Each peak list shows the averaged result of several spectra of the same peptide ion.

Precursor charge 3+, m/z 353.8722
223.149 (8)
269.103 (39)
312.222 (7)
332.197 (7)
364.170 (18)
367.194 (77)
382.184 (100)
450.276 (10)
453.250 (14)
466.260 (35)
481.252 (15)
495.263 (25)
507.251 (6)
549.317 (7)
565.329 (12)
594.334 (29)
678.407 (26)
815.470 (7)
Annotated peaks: y3 = 367.194, y4 = 466.260, y5 = 565.329, y6 = 678.407, y7 = 815.470, b3 = 382.184, b4 = 495.263, b5 = 594.334, b3-H2O = 364.170, internal MH = 269.103, internal LVV = 312.222, internal MHLV = 481.252
Leading candidate: LMHLVVYGK - 0.99
Modifications: none
Formula: C50H82N12O11S
Calculated monoisotopic mass: 1058.5947 Da
Backbone bonds with an ion: 5 of 8
Order taken from the database: L1-M2, Y7-K9

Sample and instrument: The sample is from Zea mays. Fragmented by CID.